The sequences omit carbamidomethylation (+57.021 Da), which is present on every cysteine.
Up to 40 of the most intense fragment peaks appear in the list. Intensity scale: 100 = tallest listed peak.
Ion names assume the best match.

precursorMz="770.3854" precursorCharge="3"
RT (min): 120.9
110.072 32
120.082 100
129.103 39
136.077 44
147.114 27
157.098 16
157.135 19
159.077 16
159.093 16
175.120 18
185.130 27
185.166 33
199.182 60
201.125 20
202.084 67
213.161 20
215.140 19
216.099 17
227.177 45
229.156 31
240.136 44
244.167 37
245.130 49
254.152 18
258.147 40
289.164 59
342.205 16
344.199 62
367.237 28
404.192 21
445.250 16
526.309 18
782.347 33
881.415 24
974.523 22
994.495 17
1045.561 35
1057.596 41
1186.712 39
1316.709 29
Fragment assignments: 175.120 is y1, 289.164 is y3, 404.192 is y4, 782.347 is y7, 881.415 is y8, 994.495 is y9, 202.084 is b2, 445.250 is internal SPLF, 110.072 is immonium H, 120.082 is immonium F, 136.077 is immonium Y
Peptide: SNFSSPLFHNLAIVNTYN[+0.9840]GGR [probable, 90%]
Modified residues: deamidation on N18; Error: +4.6 ppm; Explained intensity: 33%; Source protein: Manganese/iron superoxide dismutase C-terminal domain-containing protein (FOB64_000576, A0A8H6C5X7); Measured neutral mass: 2308.134 Da; Stretches of unproven order: S1-N2, F3-A12, N15-Y17

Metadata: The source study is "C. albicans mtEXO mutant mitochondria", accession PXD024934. The sample under study is from Candida albicans. Recorded for this sample: material: isolated mitochondria; extract: FASP trypsin digest. Digest: trypsin. The fragmentation method was HCD, and the measurements were made on LTQ Orbitrap Elite.